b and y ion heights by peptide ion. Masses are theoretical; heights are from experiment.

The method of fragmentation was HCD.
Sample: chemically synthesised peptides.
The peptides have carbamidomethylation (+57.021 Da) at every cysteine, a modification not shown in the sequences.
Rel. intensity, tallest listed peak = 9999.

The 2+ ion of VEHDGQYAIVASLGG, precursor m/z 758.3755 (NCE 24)
1270.606,2771 "b12"
1183.574,3735 "b11"
1112.537,5781 "b10"
1013.469,9999 "b9"
900.385,4338 "b8"
829.348,1445 "b7"
720.859,1445 "b14^2"
692.349,361 "b13^2"
666.284,843 "b6"
635.807,4458 "b12^2"
616.366,361 "y7"
592.291,4577 "b11^2"
556.772,7953 "b10^2"
507.238,7226 "b9^2"
503.282,2651 "y6"
450.696,2048 "b8^2"
404.214,2529 "y5"
366.177,361 "b3"
333.177,2409 "y4"
246.145,3374 "y3"
229.118,120 "b2"
133.061,361 "y2"

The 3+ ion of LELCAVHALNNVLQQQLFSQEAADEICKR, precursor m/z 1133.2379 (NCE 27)
1453.674,9999 "y12"
1447.773,5000 "b13"
1356.680,9999 "y23^2"
1334.688,5000 "b12"
1306.606,9999 "y11"
1289.658,5000 "b23^2"
1288.150,5000 "y22^2"
1219.574,5000 "y10"
1091.515,9999 "y9"
1007.534,5000 "b9"
973.020,5000 "b17^2"
962.472,9999 "y8"
916.478,5000 "b16^2"
894.450,9999 "b8"
891.435,5000 "y7"
823.413,5000 "b7"
705.371,9999 "y5"
686.354,5000 "b6"
463.245,5000 "y3"
243.134,5000 "b2"

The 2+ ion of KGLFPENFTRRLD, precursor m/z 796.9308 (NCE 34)
1190.632,400 "b10"
1147.585,1899 "y9"
1034.531,900 "b9"
921.490,800 "y7"
732.883,2700 "y12^2"
730.412,2500 "b12^2"
704.373,1400 "y11^2"
673.870,3899 "b11^2"
672.372,1300 "b6"
660.379,800 "y5"
647.831,2800 "y10^2"
574.296,4399 "y9^2"
559.331,300 "y4"
461.249,1600 "y7^2"
446.276,9999 "b4"
403.230,2300 "y3"
299.208,4299 "b3"
247.129,500 "y2"
186.124,1899 "b2"
134.045,400 "y1"

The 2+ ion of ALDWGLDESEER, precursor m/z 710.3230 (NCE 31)
1235.517,3601 "y10"
1120.491,3300 "y9"
934.411,9999 "y8"
877.390,2400 "y7"
764.306,3999 "y6"
656.340,100 "b6"
649.279,2300 "y5"
560.749,400 "y9^2"
543.256,700 "b5"
520.236,1600 "y4"
486.235,300 "b4"
433.204,300 "y3"
304.162,1100 "y2"
300.155,2800 "b3"
185.128,2099 "b2"
175.119,800 "y1"

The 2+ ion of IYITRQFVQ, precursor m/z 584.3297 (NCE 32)
1054.568,2700 "y8"
1021.583,1999 "b8"
922.515,2600 "b7"
891.505,9999 "y7"
778.421,4199 "y6"
775.446,900 "b6"
677.373,1100 "y5"
647.388,700 "b5"
277.155,3200 "b2"
246.145,900 "y2"
147.076,4099 "y1"

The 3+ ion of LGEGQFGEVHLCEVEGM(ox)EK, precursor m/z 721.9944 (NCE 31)
1679.740,300 "y14"
1532.672,500 "y13"
1475.651,200 "y12"
1346.608,700 "y11"
1247.539,2700 "y10"
1110.481,3999 "y9"
1054.495,1000 "b10"
1025.946,5297 "y18^2"
997.396,5698 "y8"
932.914,5800 "y16^2"
917.436,200 "b9"
904.403,900 "y15^2"
840.374,9999 "y14^2"
837.366,1400 "y7"
766.840,8900 "y13^2"
738.329,1100 "y12^2"
728.830,200 "b13^2"
708.323,1800 "y6"
673.808,3100 "y11^2"
632.304,400 "b6"
624.273,4599 "y10^2"
609.255,2700 "y5"
527.751,400 "b10^2"
499.202,300 "y8^2"
485.235,800 "b5"
480.212,3798 "y4"
423.191,1800 "y3"
357.177,1200 "b4"
300.155,2800 "b3"
276.155,1300 "y2"
171.113,7997 "b2"
147.113,1899 "y1"

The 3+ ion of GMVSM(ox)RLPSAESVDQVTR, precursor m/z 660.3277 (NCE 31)
1188.585,2165 "y11"
1091.533,1340 "y10"
1004.501,1546 "y9"
975.475,619 "b9"
933.464,2885 "y8"
895.957,5981 "y16^2"
888.443,515 "b8"
846.423,9999 "y15^2"
804.421,7114 "y7"
802.907,1546 "y14^2"
791.390,2578 "b7"
729.389,1237 "y13^2"
717.389,3195 "y6"
678.306,1237 "b6"
618.321,7626 "y5"
594.796,1237 "y11^2"
503.294,4536 "y4"
444.725,515 "b8^2"
375.235,619 "y3"
288.138,1134 "b3"
276.167,721 "y2"
189.069,5463 "b2"
175.119,1753 "y1"

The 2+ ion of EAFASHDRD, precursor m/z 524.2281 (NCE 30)
918.406,526 "y8"
847.369,5659 "y7"
700.301,9340 "y6"
629.264,9999 "y5"
542.232,4472 "y4"
506.225,1578 "b5"
459.707,3816 "y8^2"
457.709,1578 "b8^2"
424.188,8944 "y7^2"
419.193,395 "b4"
405.173,2236 "y3"
350.654,3156 "y6^2"
348.155,2368 "b3"
315.136,2895 "y5^2"
290.146,1842 "y2"
271.620,921 "y4^2"
201.087,4736 "b2"

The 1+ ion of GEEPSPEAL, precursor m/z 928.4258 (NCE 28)
797.331,1899 "b8"
742.362,500 "y7"
726.294,800 "b7"
613.319,7001 "y6"
597.251,200 "b6"
516.266,600 "y5"
500.199,600 "b5"
429.234,9999 "y4"
413.167,400 "b4"
332.182,200 "y3"
316.114,600 "b3"
187.071,600 "b2"